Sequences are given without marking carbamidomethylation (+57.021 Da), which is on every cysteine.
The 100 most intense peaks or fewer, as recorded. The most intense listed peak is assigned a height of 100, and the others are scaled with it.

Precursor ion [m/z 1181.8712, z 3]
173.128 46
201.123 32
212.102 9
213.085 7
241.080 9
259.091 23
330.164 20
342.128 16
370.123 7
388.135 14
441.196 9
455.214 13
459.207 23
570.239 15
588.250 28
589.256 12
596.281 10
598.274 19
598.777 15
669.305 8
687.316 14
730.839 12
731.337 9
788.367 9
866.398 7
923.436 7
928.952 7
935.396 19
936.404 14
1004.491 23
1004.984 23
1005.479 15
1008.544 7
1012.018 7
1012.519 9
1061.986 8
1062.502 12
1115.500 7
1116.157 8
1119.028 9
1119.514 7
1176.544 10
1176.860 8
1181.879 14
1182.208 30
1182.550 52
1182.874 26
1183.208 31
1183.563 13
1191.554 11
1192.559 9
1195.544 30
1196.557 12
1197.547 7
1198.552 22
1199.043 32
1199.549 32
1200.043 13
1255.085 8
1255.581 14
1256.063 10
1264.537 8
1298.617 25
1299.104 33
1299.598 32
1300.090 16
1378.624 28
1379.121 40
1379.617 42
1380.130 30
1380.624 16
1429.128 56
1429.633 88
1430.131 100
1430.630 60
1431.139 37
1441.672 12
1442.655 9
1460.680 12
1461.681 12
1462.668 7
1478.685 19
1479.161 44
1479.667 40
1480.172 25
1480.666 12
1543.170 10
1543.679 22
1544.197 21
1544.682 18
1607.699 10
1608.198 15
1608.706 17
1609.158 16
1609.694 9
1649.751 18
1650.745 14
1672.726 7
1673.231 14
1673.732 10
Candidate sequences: {"SLEEEVTCSICLDYLRDPVTIDCGHVFCR": 0.99}
Modified residues: only the fixed ones
Chemical formula: C149H235N41O51S4
Calculated monoisotopic mass: 3542.5938 Da
Taxon: Homo sapiens
Precursor neutral mass: 3542.592 Da
Residues the ladder does not order: S1-L2, C11-L12, Y14-L15, R16-D17, P18-V19, T20-D22, C23-R29
Identified fragments:
1430.13,y23²⁺+2i
1429.63,y23²⁺+i
1430.63,y23²⁺+3i
1429.13,y23²⁺
173.13,a2
1379.62,y22²⁺+2i
1379.12,y22²⁺+i
201.12,b2
1199.04,y19²⁺+i
1199.55,y19²⁺+2i
1380.13,y22²⁺+3i
1378.62,y22²⁺
588.25,b5
1298.62,y21²⁺
1004.98,y16²⁺+i
459.21,b4
1004.49,y16²⁺
259.09,EE internal
1543.68,y25²⁺+i
1198.55,y19²⁺
330.16,b3
1478.69,y24²⁺
935.40,y7
1608.71,y26²⁺+2i
1005.48,y16²⁺+2i
1608.20,y26²⁺+i
570.24,b5-H2O
1255.58,y20²⁺+i
388.14,EEE internal
687.32,b6
936.40,y7+i
1200.04,y19²⁺+3i
1461.68,y12+i
1460.68,y12
730.84,y12²⁺
589.26,b5+i
1607.70,y26²⁺
1543.17,y25²⁺
1442.66,y12-H2O
788.37,b7
441.20,b4-H2O
731.34,y12²⁺+i
241.08,EE-H2O internal
1061.99,y17²⁺
1255.09,y20²⁺
1264.54,y10
669.31,b6-H2O
370.12,EEE-H2O internal
866.40,y14²⁺
213.09,DP internal

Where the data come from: Species sampled: Homo sapiens. Sample details: extract: whole proteome; method: triplex SILAC (light/medium/heavy), basic reversed-phase fractionation, Q Exactive; silac mix: light lenalidomide 1 uM, medium lenalidomide 10 uM, heavy DMSO; fraction: 11. The proteins underwent trypsin digestion. Fragmentation mode: HCD.